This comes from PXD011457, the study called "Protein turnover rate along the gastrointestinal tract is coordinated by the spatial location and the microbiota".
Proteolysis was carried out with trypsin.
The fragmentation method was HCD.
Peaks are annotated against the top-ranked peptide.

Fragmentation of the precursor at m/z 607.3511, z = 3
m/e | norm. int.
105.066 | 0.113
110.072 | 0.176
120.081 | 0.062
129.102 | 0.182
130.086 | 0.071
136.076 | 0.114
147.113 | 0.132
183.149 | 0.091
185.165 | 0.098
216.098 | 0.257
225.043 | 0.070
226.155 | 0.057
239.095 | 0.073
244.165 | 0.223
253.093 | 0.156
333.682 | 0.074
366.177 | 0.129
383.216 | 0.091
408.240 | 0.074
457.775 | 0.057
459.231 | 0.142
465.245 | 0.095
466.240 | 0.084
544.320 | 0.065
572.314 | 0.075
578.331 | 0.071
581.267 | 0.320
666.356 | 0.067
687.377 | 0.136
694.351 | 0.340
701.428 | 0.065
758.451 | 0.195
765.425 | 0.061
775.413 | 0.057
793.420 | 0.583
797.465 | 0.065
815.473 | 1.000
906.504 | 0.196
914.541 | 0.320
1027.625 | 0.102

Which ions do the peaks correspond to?
y1 +K 147.11
y2 +P 244.17
y6 701.43
y7 +G 758.45
y8 +G 815.47
y8^2 408.24
y9 +V 914.54
y9^2 457.78
y10 +L 1027.63
b2 +SQ 216.10
b4 +IH 466.24
b5 +D 581.27
b6 +I 694.35
b7 +V 793.42
b8 +L 906.50
y1-H2O 129.10
y1-NH3 130.09
y2-H2O 226.16
y8-H2O 797.47
b7-H2O 775.41
a6 666.36
a7 765.43
internal-HD 253.09
internal-IHD 366.18
internal-HDIV 465.25
imm. H 110.07

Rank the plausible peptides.
SQIHDIVLVGGSTRIPK (high)